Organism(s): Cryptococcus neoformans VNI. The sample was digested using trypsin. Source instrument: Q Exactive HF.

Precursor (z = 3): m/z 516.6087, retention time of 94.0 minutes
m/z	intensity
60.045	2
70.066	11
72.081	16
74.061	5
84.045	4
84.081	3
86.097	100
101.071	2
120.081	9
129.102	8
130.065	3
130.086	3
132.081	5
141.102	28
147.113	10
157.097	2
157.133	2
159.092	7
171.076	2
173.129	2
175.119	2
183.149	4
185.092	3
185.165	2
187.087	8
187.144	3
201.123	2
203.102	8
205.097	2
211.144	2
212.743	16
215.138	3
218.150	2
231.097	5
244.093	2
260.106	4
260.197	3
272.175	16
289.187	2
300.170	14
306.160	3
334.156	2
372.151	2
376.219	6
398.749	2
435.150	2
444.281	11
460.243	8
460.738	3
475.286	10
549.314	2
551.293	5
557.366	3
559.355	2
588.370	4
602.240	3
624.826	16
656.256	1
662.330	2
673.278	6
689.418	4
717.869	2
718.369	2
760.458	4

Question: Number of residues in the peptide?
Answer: A total of 13 residues.

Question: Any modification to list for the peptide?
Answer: The answer is no.

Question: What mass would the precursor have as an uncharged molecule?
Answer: 1546.804 Da, where the mass equals 3 times (m/z − 1.00728).

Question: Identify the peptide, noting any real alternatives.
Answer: LWFGDDEKLPSLK (very high, 99%)

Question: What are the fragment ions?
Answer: 147.113 (y1 +K); 74.061 (y1 2+); 260.197 (y2 +L); 444.281 (y4 +PS); 557.366 (y5 +L); 551.293 (y10 2+); 624.826 (y11 2+ +F); 717.869 (y12 2+ +W); 300.170 (b2 +LW); 129.102 (y1-H2O); 130.086 (y1-NH3); 398.749 (y7-H2O 2+); 272.175 (a2); 157.097 (int. PS-CO); 173.129 (int. SL-CO); 183.149 (int. LP-CO); 185.092 (int. PS); 201.123 (int. SL); 205.097 (int. FG); 211.144 (int. LP); 306.160 (int. WF-CO); 334.156 (int. WF); 435.150 (int. FGDD); 60.045 (Imm-S); 70.066 (Imm-P); 84.045 (Imm-E-H2O); 84.081 (Imm-K-NH3); 86.097 (Imm-L/I); 120.081 (Imm-F); 159.092 (Imm-W); 718.369 (y12 2+ 13C)